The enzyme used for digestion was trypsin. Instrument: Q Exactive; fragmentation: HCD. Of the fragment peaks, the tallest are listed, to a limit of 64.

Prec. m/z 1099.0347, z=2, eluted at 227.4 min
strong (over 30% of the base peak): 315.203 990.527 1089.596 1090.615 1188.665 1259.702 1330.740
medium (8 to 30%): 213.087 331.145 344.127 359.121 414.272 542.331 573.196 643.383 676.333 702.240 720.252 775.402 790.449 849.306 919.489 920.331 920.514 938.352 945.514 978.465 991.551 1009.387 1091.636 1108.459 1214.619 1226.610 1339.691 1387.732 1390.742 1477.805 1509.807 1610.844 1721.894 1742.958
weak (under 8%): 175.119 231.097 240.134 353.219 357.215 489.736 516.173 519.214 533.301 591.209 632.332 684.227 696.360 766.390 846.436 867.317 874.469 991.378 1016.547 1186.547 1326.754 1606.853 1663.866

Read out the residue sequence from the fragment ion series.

Precursor at m/z 1099.0347 and 2+, hence neutral mass 2196.055 Da.

The y ions, taken from the C-terminus, build up from water plus a proton (19.018):
y? 315.203: +296.185 = an open gap
y? 414.272: +99.069 = V
y? 542.331: +128.059 = Q
y? 643.383: +101.052 = T
y? 790.449: +147.066 = F
y? 919.489: +129.040 = E
y? 990.527: +71.038 = A
y? 1089.596: +99.069 = V
y? 1188.665: +99.069 = V
y? 1259.702: +71.037 = A
y? 1330.740: +71.038 = A
y? 1477.805: +147.065 = F
y? 1606.853: +129.048 = E
y? 1663.866: +57.013 = G
Last y ion to MH+: 533.20 = an open gap

b ions read from the N-terminal end; the starting point is a proton (1.007):
b2 231.097: +230.090 = possibly E + T, or M + V
b? 591.209: +360.112 = an open gap
b? 720.252: +129.043 = E
b? 867.317: +147.065 = F
b? 938.352: +71.035 = A
b? 1009.387: +71.035 = A
b? 1108.459: +99.072 = V

Across the two ladders, b 231.097 to the complement of y 1663.866: 303.11 = an open gap

Reading, N- to C-terminus: {230.090}{303.11}GEFAAVVAEFTQV{296.185} (unresolved stretches are given as masses).

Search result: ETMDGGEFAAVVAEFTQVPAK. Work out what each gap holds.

ET accounts for the 230.090 gap (calc. 230.090).
MDG accounts for the 303.11 gap (calc. 303.089).
PAK accounts for the 296.185 gap (calc. 296.185).
The peptide's calculated mass is 2196.041 Da.

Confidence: 99%
Fragment matches: y3 (315.203), y4 (414.272), y5 (542.331), y6 (643.383), y7 (790.449), y8 (919.489), y9 (990.527), y10 (1089.596), y11 (1188.665), y12 (1259.702), y13 (1330.740), y14 (1477.805), y15 (1606.853), y16 (1663.866), b2 (231.097), b6 (591.209), b7 (720.252), b8 (867.317), b9 (938.352), b10 (1009.387), b11 (1108.459), b2-H2O (213.087), b3-H2O (344.127), b5-H2O (516.173), b6-H2O (573.196), b7-H2O (702.240), b8-H2O (849.306), b10-H2O (991.378), internal-DGGE (359.121)